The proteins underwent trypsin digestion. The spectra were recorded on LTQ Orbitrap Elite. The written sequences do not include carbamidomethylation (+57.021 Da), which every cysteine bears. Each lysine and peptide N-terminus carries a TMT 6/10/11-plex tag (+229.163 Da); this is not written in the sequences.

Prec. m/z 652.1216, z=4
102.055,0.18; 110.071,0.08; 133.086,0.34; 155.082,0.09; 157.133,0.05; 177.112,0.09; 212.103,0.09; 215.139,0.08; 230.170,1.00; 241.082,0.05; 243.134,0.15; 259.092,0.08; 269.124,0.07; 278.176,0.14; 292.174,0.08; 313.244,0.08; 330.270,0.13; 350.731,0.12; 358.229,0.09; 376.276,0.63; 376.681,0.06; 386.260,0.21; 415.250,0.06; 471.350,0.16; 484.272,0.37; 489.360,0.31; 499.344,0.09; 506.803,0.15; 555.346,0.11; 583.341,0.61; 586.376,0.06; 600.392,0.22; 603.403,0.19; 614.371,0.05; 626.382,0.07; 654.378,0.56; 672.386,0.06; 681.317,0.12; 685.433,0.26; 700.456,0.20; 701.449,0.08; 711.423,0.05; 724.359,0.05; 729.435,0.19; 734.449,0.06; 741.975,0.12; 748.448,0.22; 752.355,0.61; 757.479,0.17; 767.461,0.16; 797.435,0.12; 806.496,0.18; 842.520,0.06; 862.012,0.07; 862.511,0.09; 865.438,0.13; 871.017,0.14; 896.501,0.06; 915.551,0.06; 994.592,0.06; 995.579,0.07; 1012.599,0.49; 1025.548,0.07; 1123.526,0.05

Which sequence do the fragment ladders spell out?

Precursor neutral mass is 2604.457 Da (m/z 652.1216, charge state 4+).

y ions read from the C-terminal end; the starting point is water plus a proton (19.018):
y1 376.276: +357.258 = K(+229.16)
y2 489.360: +113.084 = L/I
y3 603.403: +114.043 = N
y4 700.456: +97.053 = P
y5 757.479: +57.023 = G
y7 915.551: +158.072 = a gap that fits A + S, or G + T (order open)
y8 1012.599: +97.048 = P
MH+ minus the last y ion: 1592.87 = an unresolved gap

Series: b; read from: N-terminus; start: a proton (1.007):
b1 358.229: +357.222 = Q with the terminal +229.16
b2 415.250: +57.021 = G
b(n) 681.317: +266.067 = an unresolved gap
b(n) 752.355: +71.038 = A
b(n) 865.438: +113.083 = L/I
b(n) 1123.526: +258.088 = maybe E + E

From b 1123.526, y 1012.599 and the neutral mass: 470.35 = a gap that fits K(+229.16) + L/I (order open)

So far the sequence reads QG[266.067]AL[258.088][470.35]P[158.072]GPNLK, with masses in place of the unread parts. Read L as L or I.

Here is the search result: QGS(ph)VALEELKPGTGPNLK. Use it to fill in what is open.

266.067: S(ph)V, 266.067 by calculation
258.088: EE, 258.085 by calculation
470.35: LK(tmt), 470.342 by calculation
158.072: GT, 158.069 by calculation
The whole peptide comes to 2604.450 Da, against 2604.457 measured.

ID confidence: 99%
Fragment annotation: [(230.170, "intact tag"), (376.276, "y1"), (752.355, "b5"), (583.341, "b4-H3PO4"), (654.378, "b5-H3PO4"), (1012.599, "y8"), (484.272, "b3-H3PO4"), (489.360, "y2"), (685.433, "y9++"), (600.392, "int. ELK"), (748.448, "b10-H3PO4++"), (700.456, "y4"), (603.403, "y3"), (729.435, "int. EELK"), (102.055, "immonium E"), (806.496, "y11++"), (757.479, "y5"), (767.461, "b6-H3PO4"), (471.350, "y2-H2O"), (243.134, "int. LE"), (506.803, "y8++"), (871.017, "y12++"), (865.438, "b6"), (350.731, "y4++"), (741.975, "y10++"), (797.435, "b10++"), (681.317, "b4"), (862.511, "y12-NH3++"), (358.229, "b1"), (212.103, "int. PN"), (155.082, "int. PG"), (259.092, "int. EE"), (215.139, "int. LE-CO"), (995.579, "y8-NH3"), (862.012, "y12-H2O++"), (1025.548, "b8-H3PO4"), (269.124, "int. GPN"), (896.501, "b7-H3PO4"), (994.592, "y8-H2O"), (415.250, "b2"), (586.376, "y3-NH3"), (915.551, "y7"), (1123.526, "b8"), (241.082, "int. EE-H2O"), (724.359, "a5")]